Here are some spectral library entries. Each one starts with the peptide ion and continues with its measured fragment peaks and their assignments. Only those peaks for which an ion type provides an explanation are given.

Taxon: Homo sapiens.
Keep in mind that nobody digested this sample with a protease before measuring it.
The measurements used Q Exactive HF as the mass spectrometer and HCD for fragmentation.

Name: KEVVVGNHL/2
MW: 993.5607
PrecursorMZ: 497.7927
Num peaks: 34
72.082 12 imm. V
84.046 8 imm. E-H2O
84.082 100 imm. K-NH3
86.098 47 imm. L/I
101.109 11 a1
102.056 15 imm. E
110.073 51 imm. H
132.103 19 y1
199.146 4 internal VV
240.136 26 b2-H2O
241.120 9 b2-NH3
258.147 10 b2
269.163 24 y2
309.133 4 internal GNH
339.205 6 b3-H2O
340.189 5 b3-NH3
357.216 13 b3
383.206 3 y3
408.203 4 internal VGNH
423.204 4 y4-NH3
428.290 3 a4
432.244 6 b8++
440.229 16 y4
456.285 5 b4
489.279 10 prec-NH3++
522.273 6 y5-NH3
539.298 20 y5
621.340 4 y6-NH3
638.367 14 y6
720.410 7 y7-NH3
726.422 6 b7
737.436 18 y7
849.455 3 y8-NH3
866.481 9 y8
Confidence in the match: 0.99

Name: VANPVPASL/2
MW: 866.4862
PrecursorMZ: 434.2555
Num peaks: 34
70.066 37 imm. P
72.082 53 imm. V
86.098 100 imm. L/I
87.057 19 imm. N
132.103 89 y1
141.104 18 internal PA-CO
143.119 26 a2
159.078 6 internal AS
169.099 40 internal PA
169.135 28 internal PV-CO
171.114 30 b2
186.089 5 internal AN
197.130 17 internal PV
201.125 17 y2-H2O
212.105 11 internal NP
219.136 60 y2
238.121 9 internal PAS-H2O
256.131 21 internal PAS
268.168 5 internal VPA
272.162 3 y3-H2O
283.143 6 internal ANP
285.158 25 b3
290.174 6 y3
311.174 23 internal NPV
354.217 6 a4
365.185 9 b4-NH3
365.222 6 internal PVPA
369.216 21 y4-H2O
382.212 23 b4
387.227 33 y4
408.228 4 internal NPVP
453.286 9 a5
464.255 11 b5-NH3
481.281 15 b5
Confidence in the match: 0.99

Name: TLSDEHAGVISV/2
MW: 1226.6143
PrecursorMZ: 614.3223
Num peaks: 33
86.098 46 imm. L/I
102.056 3 imm. E
110.073 8 imm. H
118.088 20 y1
173.130 5 internal LS-CO
187.109 7 y2-H2O
187.146 100 a2
201.125 10 internal LS
205.120 61 y2
209.105 2 internal HA
215.141 23 b2
228.136 2 internal AGV
267.111 2 internal EH
302.174 2 b3
318.205 2 y3
365.197 2 internal HAGV
397.181 1 b8-H2O++
446.715 1 b9-H2O++
469.171 4 internal SDEH
655.312 2 a6
665.295 2 b6-H2O
682.395 1 y7
683.305 5 b6
754.343 5 b7
793.354 2 b8-H2O
811.365 12 b8
811.441 2 y8
882.439 7 a9
892.424 5 b9-H2O
910.434 28 b9
1013.497 10 y10
1023.517 8 b10
1092.545 2 b11-H2O
Confidence in the match: 0.99